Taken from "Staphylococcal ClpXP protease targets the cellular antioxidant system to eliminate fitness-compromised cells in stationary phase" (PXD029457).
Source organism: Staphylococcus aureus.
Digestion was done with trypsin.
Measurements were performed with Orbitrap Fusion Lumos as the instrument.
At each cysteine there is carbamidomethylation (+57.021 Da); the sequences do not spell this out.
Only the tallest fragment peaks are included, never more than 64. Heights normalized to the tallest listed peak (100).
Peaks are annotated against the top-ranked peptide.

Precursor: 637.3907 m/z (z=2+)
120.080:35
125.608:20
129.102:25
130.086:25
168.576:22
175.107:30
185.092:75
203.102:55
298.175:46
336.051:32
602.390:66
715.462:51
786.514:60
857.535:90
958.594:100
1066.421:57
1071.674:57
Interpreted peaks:
y6	602.390
y7 +I	715.462
y8 +A	786.514
y9 +A	857.535
y10 +T	958.594
y11 +L	1071.674
b2 +TT	203.102
y1-H2O	129.102
y1-NH3	130.086
b2-H2O	185.092
b3-H2O	298.175
a2	175.107
Proposed peptides:
* TTLTAAIATVLAK - 99%
Formula: C57H104N14O18
Calculated mass: 1272.7653 Da
Mass error: +1.2 ppm
Explained intensity: 80%
Cleavages seen: 6 of 12
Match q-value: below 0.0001
Protein match: Elongation factor Tu (tuf, P64028)
Position in protein: 26-38
Observed mass: 1272.767 Da
Order taken from the database: A8-K13